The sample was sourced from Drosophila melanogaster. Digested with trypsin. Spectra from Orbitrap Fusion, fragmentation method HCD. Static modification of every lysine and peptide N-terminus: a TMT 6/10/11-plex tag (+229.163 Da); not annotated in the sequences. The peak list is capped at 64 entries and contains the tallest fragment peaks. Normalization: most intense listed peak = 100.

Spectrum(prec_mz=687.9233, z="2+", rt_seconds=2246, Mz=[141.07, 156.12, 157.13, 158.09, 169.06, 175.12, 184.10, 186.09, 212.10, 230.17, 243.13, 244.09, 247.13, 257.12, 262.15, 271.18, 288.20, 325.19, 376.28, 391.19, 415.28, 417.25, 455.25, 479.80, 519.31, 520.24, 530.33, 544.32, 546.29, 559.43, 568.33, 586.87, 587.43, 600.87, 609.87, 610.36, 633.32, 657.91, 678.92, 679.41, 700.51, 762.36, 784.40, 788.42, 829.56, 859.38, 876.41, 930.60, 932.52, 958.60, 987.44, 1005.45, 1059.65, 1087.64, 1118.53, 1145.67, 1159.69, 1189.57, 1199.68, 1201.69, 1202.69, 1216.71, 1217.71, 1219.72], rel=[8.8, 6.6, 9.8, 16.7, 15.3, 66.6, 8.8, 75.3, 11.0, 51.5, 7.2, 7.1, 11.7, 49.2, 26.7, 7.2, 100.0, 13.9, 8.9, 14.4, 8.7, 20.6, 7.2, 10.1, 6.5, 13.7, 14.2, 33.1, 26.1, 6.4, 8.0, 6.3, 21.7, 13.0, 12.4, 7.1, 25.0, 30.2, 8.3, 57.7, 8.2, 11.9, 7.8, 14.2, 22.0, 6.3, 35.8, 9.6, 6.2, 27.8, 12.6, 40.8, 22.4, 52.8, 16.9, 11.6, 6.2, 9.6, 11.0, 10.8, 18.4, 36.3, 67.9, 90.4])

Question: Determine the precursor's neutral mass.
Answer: It is 1373.832 Da, since (m/z − 1.00728) × 2 gives that value.

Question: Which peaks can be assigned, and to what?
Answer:
mz,ion
175.12,y1+ +R
288.20,y2+ +L
417.25,y3+ +E
546.29,y4+ +E
788.42,y6+ +LE
587.43,b1+ +K
700.51,b2+ +L
829.56,b3+ +E
958.60,b4+ +E
479.80,b4++
1087.64,b5+ +E
544.32,b5++
600.87,b6++ +L
158.09,y1-NH3+
271.18,y2-NH3+
559.43,a1+
930.60,a4+
1059.65,a5+
678.92,parent-H2O++
679.41,parent-NH3++
230.17,tag ion

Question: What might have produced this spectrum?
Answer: KLEEELR [99%]

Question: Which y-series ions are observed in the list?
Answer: y1, y2, y3, y4 and y6.

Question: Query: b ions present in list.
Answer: b1, b2, b3, b4, b5 and b6.

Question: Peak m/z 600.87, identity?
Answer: m/z 600.87 represents b6++, namely the first 6 residues (KLEEEL), charge 2+.

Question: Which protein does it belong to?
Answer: Uncharacterized protein, isoform D (Dmel\CG18304, M9PCE3), residues 537 to 543.